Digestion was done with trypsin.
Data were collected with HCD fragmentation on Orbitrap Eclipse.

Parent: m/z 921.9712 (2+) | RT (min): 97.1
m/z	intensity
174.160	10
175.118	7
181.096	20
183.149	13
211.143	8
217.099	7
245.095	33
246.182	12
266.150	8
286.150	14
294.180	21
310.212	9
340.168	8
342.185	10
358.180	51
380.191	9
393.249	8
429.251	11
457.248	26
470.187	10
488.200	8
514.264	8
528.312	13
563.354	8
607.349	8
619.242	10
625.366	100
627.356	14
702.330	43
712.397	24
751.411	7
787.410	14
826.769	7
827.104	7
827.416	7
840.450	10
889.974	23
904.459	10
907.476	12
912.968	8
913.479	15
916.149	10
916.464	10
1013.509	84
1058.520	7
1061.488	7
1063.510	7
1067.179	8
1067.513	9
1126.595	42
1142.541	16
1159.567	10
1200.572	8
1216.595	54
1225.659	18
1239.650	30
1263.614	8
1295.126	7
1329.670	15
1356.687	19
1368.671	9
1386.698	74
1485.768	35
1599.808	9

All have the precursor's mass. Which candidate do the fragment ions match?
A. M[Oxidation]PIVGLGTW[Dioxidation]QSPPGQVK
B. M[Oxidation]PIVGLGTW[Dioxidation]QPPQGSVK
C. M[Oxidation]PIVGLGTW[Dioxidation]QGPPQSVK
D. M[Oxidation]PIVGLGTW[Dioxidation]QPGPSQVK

The answer is M[Oxidation]PIVGLGTW[Dioxidation]QSPPGQVK, option A. Matching the b and y ions to the spectrum gives 16 for A, 14 for B, 14 for C and 14 for D.

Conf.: high, 85%
Peak identities:
- y2, 246.182
- y5, 528.312
- y6, 625.366
- y7, 712.397
- y8, 840.450
- y9, 1058.520
- y10, 1159.567
- y11, 1216.595
- y12, 1329.670
- y13, 1386.698
- y14, 1485.768
- b2, 245.095
- b3, 358.180
- b4, 457.248
- b5, 514.264
- b6, 627.356
- y10-NH3, 1142.541
- y13-H2O, 1368.671
- b2-CH4SO, 181.096
- b3-CH4SO, 294.180
- b3-H2O, 340.168
- b4-CH4SO, 393.249
- b6-CH4SO, 563.354
- b11-H2O, 1200.572
- a2, 217.099
- a4, 429.251
- precursor-CH4SO(2+), 889.974
- precursor-H2O(2+), 912.968
- internal PI-CO, 183.149
- internal PI, 211.143
- internal PIV, 310.212
- internal PPGQ, 380.191